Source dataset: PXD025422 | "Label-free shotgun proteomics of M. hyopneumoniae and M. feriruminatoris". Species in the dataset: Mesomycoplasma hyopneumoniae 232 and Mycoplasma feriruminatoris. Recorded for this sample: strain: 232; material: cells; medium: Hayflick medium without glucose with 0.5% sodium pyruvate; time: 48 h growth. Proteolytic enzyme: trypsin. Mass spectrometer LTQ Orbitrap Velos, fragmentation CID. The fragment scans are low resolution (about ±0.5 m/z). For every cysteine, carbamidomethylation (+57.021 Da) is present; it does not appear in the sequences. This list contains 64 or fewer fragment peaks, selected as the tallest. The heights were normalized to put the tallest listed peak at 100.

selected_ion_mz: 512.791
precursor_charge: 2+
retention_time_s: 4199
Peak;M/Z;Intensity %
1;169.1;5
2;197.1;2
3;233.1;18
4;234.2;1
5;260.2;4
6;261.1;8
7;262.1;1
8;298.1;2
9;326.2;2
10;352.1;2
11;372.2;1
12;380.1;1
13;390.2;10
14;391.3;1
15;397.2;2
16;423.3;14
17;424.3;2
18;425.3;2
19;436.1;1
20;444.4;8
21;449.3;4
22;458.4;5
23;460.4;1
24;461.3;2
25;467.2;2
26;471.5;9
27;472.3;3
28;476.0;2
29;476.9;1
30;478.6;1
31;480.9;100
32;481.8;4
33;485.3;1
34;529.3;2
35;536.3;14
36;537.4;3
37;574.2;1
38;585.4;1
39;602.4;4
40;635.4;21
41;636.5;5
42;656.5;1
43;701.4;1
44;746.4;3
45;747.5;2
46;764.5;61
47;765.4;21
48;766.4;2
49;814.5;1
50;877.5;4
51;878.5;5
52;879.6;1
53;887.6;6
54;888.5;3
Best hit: M[Oxidation]IEVLYIK
Chance of being right: 99%
Theoretical neutral mass: 1023.5675 Da | Matched intensity: 53% | Order not shown by the fragments: none
Annotated peaks:
* 233.1 = a2
* 260.2 = y2
* 261.1 = b2
* 390.2 = b3
* 391.3 = b3 M+1
* 423.3 = y3
* 424.3 = y3 M+1
* 536.3 = y4
* 537.4 = y4 M+1
* 602.4 = b5
* 635.4 = y5
* 636.5 = y5 M+1
* 746.4 = y6-H2O
* 747.5 = y6-H2O M+1
* 764.5 = y6
* 765.4 = b6
* 766.4 = b6 M+1
* 877.5 = y7
* 878.5 = b7
* 879.6 = b7 M+1